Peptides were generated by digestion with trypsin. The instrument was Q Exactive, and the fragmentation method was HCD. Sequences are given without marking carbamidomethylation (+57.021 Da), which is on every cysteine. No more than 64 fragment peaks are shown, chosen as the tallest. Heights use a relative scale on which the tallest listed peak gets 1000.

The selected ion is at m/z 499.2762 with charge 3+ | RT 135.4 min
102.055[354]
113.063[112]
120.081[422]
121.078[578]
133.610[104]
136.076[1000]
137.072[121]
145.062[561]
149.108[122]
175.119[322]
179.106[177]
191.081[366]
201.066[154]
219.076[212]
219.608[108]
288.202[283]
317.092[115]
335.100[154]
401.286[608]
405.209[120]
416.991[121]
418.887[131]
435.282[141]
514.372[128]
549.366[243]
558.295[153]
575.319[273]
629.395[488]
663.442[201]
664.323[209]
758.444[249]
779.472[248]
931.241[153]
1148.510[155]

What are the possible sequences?
KEFVAYEDIIIR (high)

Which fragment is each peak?
102.055 imm(E), 120.081 imm(F), 136.076 imm(Y), 175.119 y1, 288.202 y2, 401.286 y3, 405.209 b3, 514.372 y4, 558.295 b5-NH3, 575.319 b5, 629.395 y5, 758.444 y6

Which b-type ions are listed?
b3 and b5.

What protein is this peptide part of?
Pectate lyase superfamily protein domain-containing protein (LOC112286379, A0A2K1K3Y9), residues 213 to 224.

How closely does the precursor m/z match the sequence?
The m/z should be 499.2767 in theory, so the error is -1.0 ppm.